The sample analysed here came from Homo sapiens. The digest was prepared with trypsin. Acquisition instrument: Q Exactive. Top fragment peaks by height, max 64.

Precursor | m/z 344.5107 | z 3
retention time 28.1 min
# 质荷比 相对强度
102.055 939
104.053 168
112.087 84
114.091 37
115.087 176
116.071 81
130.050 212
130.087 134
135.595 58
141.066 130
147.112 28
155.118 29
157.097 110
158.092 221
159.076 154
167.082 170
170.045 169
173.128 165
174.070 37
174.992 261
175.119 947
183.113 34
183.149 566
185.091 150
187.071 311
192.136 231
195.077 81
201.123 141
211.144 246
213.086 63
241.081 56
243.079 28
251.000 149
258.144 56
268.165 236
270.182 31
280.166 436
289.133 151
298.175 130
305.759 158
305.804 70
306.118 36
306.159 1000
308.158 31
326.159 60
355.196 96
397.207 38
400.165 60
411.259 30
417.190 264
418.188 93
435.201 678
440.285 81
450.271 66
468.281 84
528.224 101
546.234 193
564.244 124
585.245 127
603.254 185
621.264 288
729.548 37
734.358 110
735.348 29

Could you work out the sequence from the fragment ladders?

Precursor at m/z 344.5107 and 3+, hence neutral mass 1030.510 Da.

y ladder, starting at 19.018 for water plus a proton, read from the C-terminus:
y1 175.119: +156.101 = R
y2 306.159: +131.040 = M
y3 435.201: +129.042 = E
y4 564.244: +129.043 = E
y5 621.264: +57.020 = G
MH+ - last y ion: 410.25 = a stretch of undetermined residues

The b series goes from the N-terminus, and its starting value is a proton (1.007):
b2 201.123: +200.116 = tentatively L/I + S, or T + V, order unknown
b3 298.175: +97.052 = P
b4 411.259: +113.084 = L/I
b5 468.281: +57.022 = G

Sequence with mass gaps: <200.116>PLGEEMR. Any L could be I.

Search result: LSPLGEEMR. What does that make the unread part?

LS weighs 200.116, for the gap of 200.116.
The peptide's calculated mass is 1030.512 Da.

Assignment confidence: near certain, 99%
Annotation: 306.159 -> y2 | 175.119 -> y1 | 102.055 -> immonium E | 435.201 -> y3 | 183.149 -> int. PL-CO | 280.166 -> b3-H2O | 187.071 -> int. GE | 621.264 -> y5 | 417.190 -> y3-H2O | 211.144 -> int. PL | 268.165 -> int. PLG | 158.092 -> y1-NH3 | 546.234 -> y4-H2O | 603.254 -> y5-H2O | 167.082 -> int. SP-H2O | 104.053 -> immonium M | 173.128 -> a2 | 159.076 -> int. GE-CO | 289.133 -> y2-NH3 | 185.091 -> int. SP | 201.123 -> b2 | 298.175 -> b3 | 564.244 -> y4 | 157.097 -> int. SP-CO | 355.196 -> int. SPLG | 468.281 -> b5 | 112.087 -> immonium R-NH3 | 440.285 -> a5 | 450.271 -> b5-H2O | 397.207 -> int. PLGE | 183.113 -> b2-H2O | 270.182 -> a3 | 411.259 -> b4